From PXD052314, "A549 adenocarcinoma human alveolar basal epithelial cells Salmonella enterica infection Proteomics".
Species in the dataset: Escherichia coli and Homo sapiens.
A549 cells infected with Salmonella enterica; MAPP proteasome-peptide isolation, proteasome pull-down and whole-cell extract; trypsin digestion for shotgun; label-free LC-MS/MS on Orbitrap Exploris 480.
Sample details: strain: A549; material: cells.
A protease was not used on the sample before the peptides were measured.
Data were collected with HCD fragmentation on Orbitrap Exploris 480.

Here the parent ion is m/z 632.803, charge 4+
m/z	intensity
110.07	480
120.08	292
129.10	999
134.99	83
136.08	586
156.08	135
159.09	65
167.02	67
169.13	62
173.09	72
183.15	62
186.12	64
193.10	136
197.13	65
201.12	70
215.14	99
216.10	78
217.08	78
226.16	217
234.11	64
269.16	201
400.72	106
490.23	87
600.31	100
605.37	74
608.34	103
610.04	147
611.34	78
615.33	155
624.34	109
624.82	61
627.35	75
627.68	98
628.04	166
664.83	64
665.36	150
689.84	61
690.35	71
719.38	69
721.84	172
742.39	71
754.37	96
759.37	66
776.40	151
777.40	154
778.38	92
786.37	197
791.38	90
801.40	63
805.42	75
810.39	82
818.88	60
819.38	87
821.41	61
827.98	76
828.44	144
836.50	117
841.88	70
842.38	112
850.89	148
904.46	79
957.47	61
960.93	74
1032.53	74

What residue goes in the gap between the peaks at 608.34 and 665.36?
The gap comes to 57.02. The residue that fits is glycine (G), residue mass 57.02.

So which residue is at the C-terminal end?
Leucine or isoleucine (L/I)

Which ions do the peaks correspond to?
269.16 (y(2)); 136.08 (y(3)³⁺); 810.39 (y(6)); 600.31 (y(9)²⁺); 664.83 (y(10)²⁺); 721.84 (y(11)²⁺); 786.37 (y(12)²⁺); 850.89 (y(13)²⁺); 960.93 (y(15)²⁺); 226.16 (b(2)); 608.34 (b(6)); 665.36 (b(7)); 957.47 (b(9)); 689.84 (y(11)-CH4SO²⁺); 841.88 (y(13)-H2O²⁺); 842.38 (y(13)-NH3²⁺); 110.07 (imm(H)); 120.08 (imm(F))

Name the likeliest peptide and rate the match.
1. PKGPVEGYEENEEFLRTM(+15.99)HHL [0.99]

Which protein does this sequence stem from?
Multifunctional methyltransferase subunit TRM112-like protein (TRMT112, Q9UI30, Homo sapiens), residues 67 to 87.

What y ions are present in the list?
y2, y3, y6, y9, y10, y11, y12, y13 and y15.

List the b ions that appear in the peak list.
b2, b6, b7 and b9.

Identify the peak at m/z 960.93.
The ion at m/z 960.93 is y(15)²⁺, corresponding to the last 15 residues (GYEENEEFLRTMHHL), charge 2+.